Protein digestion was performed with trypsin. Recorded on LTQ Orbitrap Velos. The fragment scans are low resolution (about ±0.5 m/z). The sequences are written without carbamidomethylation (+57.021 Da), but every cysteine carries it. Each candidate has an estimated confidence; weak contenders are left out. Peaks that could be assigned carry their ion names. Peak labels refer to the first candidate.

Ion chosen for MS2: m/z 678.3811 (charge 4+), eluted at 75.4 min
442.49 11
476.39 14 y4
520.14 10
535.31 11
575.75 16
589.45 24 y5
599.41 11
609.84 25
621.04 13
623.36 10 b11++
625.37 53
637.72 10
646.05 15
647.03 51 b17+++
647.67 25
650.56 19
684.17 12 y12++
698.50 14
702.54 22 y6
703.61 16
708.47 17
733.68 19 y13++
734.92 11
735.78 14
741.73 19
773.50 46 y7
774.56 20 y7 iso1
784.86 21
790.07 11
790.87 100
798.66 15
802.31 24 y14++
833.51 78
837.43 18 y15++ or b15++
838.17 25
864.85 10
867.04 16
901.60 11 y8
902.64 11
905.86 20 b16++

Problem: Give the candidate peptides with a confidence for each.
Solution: {"ITKFESAFLAHVLSQHQALLSTIR": "high"}

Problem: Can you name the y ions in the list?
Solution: y4, y5, y6, y7, y8, y12, y13 and y14.

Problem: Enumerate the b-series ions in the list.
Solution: b11, b16 and b17.

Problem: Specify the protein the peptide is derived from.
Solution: ATP synthase subunit alpha (ATP5A1, Q8UVX3), residues 504 to 527; number of other genes with the same peptide: 1.

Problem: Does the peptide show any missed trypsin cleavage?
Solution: missed=1; after K3.